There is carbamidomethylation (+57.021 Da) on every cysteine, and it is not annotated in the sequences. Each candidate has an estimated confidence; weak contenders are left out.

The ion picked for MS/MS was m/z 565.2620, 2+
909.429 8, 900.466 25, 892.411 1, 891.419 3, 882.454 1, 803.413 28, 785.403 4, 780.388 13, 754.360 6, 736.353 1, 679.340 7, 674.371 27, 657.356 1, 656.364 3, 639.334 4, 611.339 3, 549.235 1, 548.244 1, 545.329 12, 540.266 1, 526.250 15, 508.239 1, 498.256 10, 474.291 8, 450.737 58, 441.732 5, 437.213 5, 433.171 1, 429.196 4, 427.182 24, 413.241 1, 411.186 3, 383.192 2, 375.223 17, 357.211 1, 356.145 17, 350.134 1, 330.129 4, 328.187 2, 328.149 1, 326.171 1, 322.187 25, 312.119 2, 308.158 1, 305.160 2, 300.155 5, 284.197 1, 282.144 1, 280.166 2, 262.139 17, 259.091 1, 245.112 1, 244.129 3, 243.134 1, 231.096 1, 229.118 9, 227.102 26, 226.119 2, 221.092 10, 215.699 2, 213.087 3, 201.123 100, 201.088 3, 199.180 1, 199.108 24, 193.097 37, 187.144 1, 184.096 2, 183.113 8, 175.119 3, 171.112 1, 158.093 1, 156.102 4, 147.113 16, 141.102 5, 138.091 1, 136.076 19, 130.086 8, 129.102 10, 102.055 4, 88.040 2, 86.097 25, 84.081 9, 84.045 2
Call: GYETLEDFR
Estimated confidence: 99%
Error: +0.6 ppm | Matched intensity: 23% | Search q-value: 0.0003 | Organism: Streptococcus mutans | Observed mass: 1128.509 Da | Order not fixed by the main ion series: G1-Y2, L5-E6
Fragment ions: y_1 = 175.119 | y_2 = 322.187 | y_3 = 437.213 | y_5 = 679.340 | y_6 = 780.388 | y_7 = 909.429 | b_2 = 221.092 | b_3 = 350.134 | y_1-NH3 = 158.093 | y_2-NH3 = 305.160 | y_4-H2O = 548.244 | y_4-NH3 = 549.235 | y_7-H2O = 891.419 | y_7-NH3 = 892.411 | b_4-H2O = 433.171 | a_2 = 193.097 | Imm-E-H2O = 84.045 | Imm-L/I = 86.097 | Imm-D = 88.040 | Imm-E = 102.055 | Imm-Y = 136.076
Likely interfering peptide: DLPEEAVLDK, charge 2, m/z 564.79; its peaks: y_1 = 147.113 | b_2 = 229.118 | y_2 = 262.139 | b_3 = 326.171 | y_3 = 375.223 | y_4 = 474.291 | y_5 = 545.329 | y_6 = 674.371 | b_7 = 754.360 | y_7 = 803.413 | y_8 = 900.466

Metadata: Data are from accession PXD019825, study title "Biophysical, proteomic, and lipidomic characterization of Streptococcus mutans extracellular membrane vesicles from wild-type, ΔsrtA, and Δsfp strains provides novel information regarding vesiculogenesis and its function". Source organism: Streptococcus mutans serotype C. The sample: material: cytoplasmic membrane; medium: Terleckyj defined medium; genotype: sfp deletion. The digestion used trypsin. The instrument used was Q Exactive HF.